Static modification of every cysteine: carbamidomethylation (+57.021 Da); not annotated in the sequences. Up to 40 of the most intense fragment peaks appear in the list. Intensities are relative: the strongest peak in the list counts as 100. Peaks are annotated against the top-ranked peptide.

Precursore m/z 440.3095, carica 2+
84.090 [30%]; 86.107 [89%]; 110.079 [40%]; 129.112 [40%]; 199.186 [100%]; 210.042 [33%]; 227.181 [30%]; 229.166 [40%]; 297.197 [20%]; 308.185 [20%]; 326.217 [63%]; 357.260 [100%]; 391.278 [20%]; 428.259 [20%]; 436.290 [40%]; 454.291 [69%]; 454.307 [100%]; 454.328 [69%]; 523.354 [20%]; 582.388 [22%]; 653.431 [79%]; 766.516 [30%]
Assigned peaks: {"a2": 199.186, "b2": 227.181, "y3": 357.260, "y4-H2O": 436.290, "y4": 454.307, "b5": 523.354, "y5": 582.388, "y6": 653.431, "y7": 766.516}
ID: LLAKPPLK (0.99)
Monoisotopic mass: 878.5953 Da; Matched intensity: 49%; Cleavages seen: 5 of 7; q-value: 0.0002

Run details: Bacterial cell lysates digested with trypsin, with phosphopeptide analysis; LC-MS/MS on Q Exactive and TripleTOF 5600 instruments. Conditions of this sample: organism: Helicobacter pylori. Protein digestion was performed with trypsin.